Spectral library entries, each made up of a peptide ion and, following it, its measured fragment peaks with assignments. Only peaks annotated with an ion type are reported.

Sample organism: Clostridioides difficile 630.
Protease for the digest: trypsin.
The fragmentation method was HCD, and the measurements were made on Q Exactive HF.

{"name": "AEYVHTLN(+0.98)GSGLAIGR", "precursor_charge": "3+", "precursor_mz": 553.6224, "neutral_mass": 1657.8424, "mass": [102.055, 110.072, 136.076, 143.118, 157.134, 171.113, 173.092, 175.119, 185.128, 201.087, 215.115, 232.141, 237.134, 239.114, 242.151, 328.197, 338.184, 345.225, 364.148, 400.198, 416.262, 501.246, 529.344, 586.368, 589.817, 598.821, 600.277, 673.407, 683.317, 701.328, 720.884, 730.421, 796.393, 814.408, 827.435, 845.446, 958.531, 986.452, 1059.579, 1112.496, 1130.513], "relInt": [238, 380, 323, 144, 232, 71, 657, 194, 70, 381, 114, 259, 94, 183, 64, 32, 30, 403, 59, 185, 999, 89, 142, 304, 225, 129, 35, 155, 65, 113, 59, 347, 35, 57, 92, 443, 264, 35, 227, 90, 107], "assignment": ["imm E", "imm H", "imm Y", "internal-GL-28", "internal-LA-28", "internal-GL", "a2", "y1", "internal-LA", "b2", "y2-17", "y2", "internal-VH", "internal-HT", "internal-GLA", "y3-17", "internal-VHT", "y3", "b3", "internal-YVH", "y4", "internal-YVHT", "y5", "y6", "y12-18^2", "y12^2", "b5", "y7", "b6-18", "b6", "y14-18^2", "y8", "b7-18", "b7", "y9-18", "y9", "y10", "b9", "y11", "b11-18", "b11"]}
Assignment confidence: very high

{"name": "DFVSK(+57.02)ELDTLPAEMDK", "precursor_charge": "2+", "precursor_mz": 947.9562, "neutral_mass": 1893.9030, "mass": [120.081, 129.102, 130.086, 141.102, 147.113, 169.097, 187.108, 235.108, 262.140, 263.103, 273.156, 298.140, 362.173, 393.180, 402.198, 429.180, 449.200, 522.226, 544.206, 593.261, 617.291, 672.303, 690.313, 723.864, 745.355, 746.340, 763.365, 767.377, 803.391, 816.912, 817.410, 876.448, 904.445, 991.467, 1019.472, 1092.511, 1132.559, 1187.590, 1205.611, 1243.586, 1261.600], "relInt": [84, 174, 82, 88, 200, 163, 28, 309, 161, 391, 74, 227, 100, 194, 71, 76, 30, 117, 166, 73, 66, 83, 999, 104, 29, 76, 235, 97, 119, 26, 30, 118, 197, 156, 238, 68, 278, 118, 128, 33, 257], "assignment": ["imm F", "y1-18", "y1-17", "internal-PA-28", "y1", "internal-PA", "internal-VS", "a2", "y2", "b2", "internal-SK(+57.02)", "internal-PAE", "b3", "y3", "internal-SK(+57.02)E", "internal-PAEM", "b4", "y4", "internal-PAEMD", "y5", "b5-17", "y6-18", "y6", "y12^2", "b6-18", "b6-17", "b6", "y13^2", "y7", "y14^2", "y14^2 M+1", "b7", "y8", "b8", "y9", "b9", "y10", "b10-18", "b10", "y11-18", "y11"]}
Assignment confidence: high